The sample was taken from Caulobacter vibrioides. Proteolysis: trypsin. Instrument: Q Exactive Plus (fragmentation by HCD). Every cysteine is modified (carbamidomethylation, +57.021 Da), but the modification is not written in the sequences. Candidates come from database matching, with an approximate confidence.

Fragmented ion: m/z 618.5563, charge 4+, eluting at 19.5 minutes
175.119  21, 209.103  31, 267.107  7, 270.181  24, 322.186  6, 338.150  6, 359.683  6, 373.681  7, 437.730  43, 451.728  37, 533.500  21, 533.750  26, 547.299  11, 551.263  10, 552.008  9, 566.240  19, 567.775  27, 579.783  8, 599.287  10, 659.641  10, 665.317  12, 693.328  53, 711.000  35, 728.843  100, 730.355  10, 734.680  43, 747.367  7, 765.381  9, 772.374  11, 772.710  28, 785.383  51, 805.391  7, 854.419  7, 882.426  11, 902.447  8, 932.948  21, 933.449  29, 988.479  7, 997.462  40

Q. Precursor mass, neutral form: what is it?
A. Using (m/z − 1.00728) × 4, the mass is 2470.196 Da.

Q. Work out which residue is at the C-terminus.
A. Arginine, symbol R.

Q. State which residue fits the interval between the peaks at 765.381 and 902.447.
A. They sit 137.066 apart, and that matches histidine (H) (residue mass 137.059).

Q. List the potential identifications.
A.
  GVIAHETGHLAGGHPIRSDEMMR (confident, 99%)

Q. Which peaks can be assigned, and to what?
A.
175.119 → y1
566.240 → y4
567.775 → y9++
693.328 → y12++
728.843 → y13++
785.383 → y14++
882.426 → y16++
932.948 → y17++
997.462 → y18++
665.317 → y18+++
711.000 → y19+++
734.680 → y20+++
551.263 → y20++++
772.374 → y21+++
805.391 → y22+++
270.181 → b3
765.381 → b8
902.447 → b9
451.728 → b9++
209.103 → internal-AH
267.107 → internal-HE
322.186 → internal-IAH
772.710 → y21+++ isotope
933.449 → y17++ isotope